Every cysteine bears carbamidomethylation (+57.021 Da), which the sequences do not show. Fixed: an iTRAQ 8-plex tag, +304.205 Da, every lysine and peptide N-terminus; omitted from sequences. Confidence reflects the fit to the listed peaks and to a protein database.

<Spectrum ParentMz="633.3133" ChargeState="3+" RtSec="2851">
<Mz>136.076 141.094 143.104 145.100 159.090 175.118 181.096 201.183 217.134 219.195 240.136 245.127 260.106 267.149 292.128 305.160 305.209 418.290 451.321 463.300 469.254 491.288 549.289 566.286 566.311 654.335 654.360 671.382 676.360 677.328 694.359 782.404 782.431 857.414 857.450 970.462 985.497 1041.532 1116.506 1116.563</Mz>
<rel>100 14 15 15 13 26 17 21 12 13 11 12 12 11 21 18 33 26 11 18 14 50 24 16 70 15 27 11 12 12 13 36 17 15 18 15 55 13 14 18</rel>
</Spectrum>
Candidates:
  WYQMGAYQPFFR	99%
Monoisotopic mass: 1896.9288 Da
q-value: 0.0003
Source protein: Glucosidase II alpha subunit (GANAB, A0ABI8ARR4)
Residues: 663-674
Protein's organism: Felis catus
Measured neutral mass: 1896.918 Da
Fragment matches:
* 136.076 = immonium Y
* 159.090 = immonium W
* 175.118 = y1
* 217.134 = internal PF-CO
* 245.127 = internal PF
* 260.106 = internal QM
* 292.128 = internal YQ
* 305.160 = y2-NH3
* 305.209 = intact tag
* 463.300 = a1
* 469.254 = y3
* 491.288 = b1
* 549.289 = y4-NH3
* 566.311 = y4
* 654.360 = b2
* 677.328 = y5-NH3
* 694.359 = y5
* 782.404 = b3
* 857.414 = y6
* 970.462 = b5
* 985.497 = y8
* 1041.532 = b6

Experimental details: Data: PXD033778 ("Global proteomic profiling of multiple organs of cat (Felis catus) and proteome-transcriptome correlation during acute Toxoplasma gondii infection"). The biological material was derived from Felis catus. Digested with trypsin. Spectra from TripleTOF 5600.